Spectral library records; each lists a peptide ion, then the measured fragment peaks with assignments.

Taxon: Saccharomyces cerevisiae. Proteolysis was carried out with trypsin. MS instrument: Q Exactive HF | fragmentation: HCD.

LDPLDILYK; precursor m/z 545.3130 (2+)
110.072	72
120.081	276
129.102	216 "y1-H2O"
130.065	149
130.086	133 "y1-NH3"
132.081	93
136.076	171 "immonium Y"
147.113	262 "y1"
157.134	102
159.092	460
166.086	30
170.060	392
175.119	73
183.113	330
183.149	495 "internal PL-CO"
185.092	40
199.181	40 "internal IL-CO"
201.123	558 "a2"
211.144	199 "internal PL"
217.134	194
227.176	39 "internal IL"
229.118	411 "b2"
232.113	40
239.118	69
245.129	126
255.112	47
255.145	67
256.145	62
272.173	75
283.106	34
284.138	37
292.166	40 "y2-H2O"
310.176	306 "y2"
326.171	488 "b3"
342.206	166
359.204	179
386.186	100
411.260	169 "a4"
423.260	185 "y3"
431.259	999 "y7(2+)"
432.210	31
439.255	372 "b4"
441.196	54 "internal DPLD"
451.748	70
455.286	40 "internal LDIL"
472.288	260
505.265	39 "internal DILY"
524.345	93
536.345	172 "y4"
552.339	217 "internal PLDIL"
554.284	39 "b5"
572.265	43
602.319	33
651.372	509 "y5"
658.367	390
667.365	31 "b6"
687.413	33
715.407	67 "internal PLDILY"
764.456	442 "y6"
805.436	276
815.427	40
861.509	449 "y7"
902.489	293
976.539	57 "y8"
Confidence: 99%

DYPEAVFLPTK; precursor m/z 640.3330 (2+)
102.055	118 "immonium E"
110.072	307
112.051	176
120.081	806 "immonium F"
129.103	401 "y1-H2O"
130.087	206 "y1-NH3"
136.076	757 "immonium Y"
147.113	431 "y1"
152.057	150
157.134	131
159.076	134
159.092	203
166.087	149
171.113	263
171.149	176
173.092	138
173.129	239
175.119	146
183.150	198
185.129	144
185.165	198
187.145	125
197.129	124
199.108	519
199.144	457
199.179	118
201.124	308
211.144	196
213.160	150
215.140	210
227.103	554
229.118	139
233.165	330
242.150	118
243.134	258
249.161	119
251.103	999 "a2"
254.150	224
258.145	215
261.160	214
270.145	283
288.119	337
298.140	417 "internal PEA"
300.156	132 "internal EAV"
312.229	191
323.172	145
329.149	201
339.204	180
341.183	152
345.214	918 "y3"
397.208	181 "internal PEAV"
439.181	197
456.208	331
458.299	172 "y4"
501.288	482 "y9(2+)"
544.278	173 "internal PEAVF"
605.369	216 "y5"
612.348	129
657.363	128 "internal PEAVFL"
704.442	125 "y6"
775.480	424 "y7"
904.517	263 "y8"
938.488	116
1001.570	202 "y9"
Confidence: 99%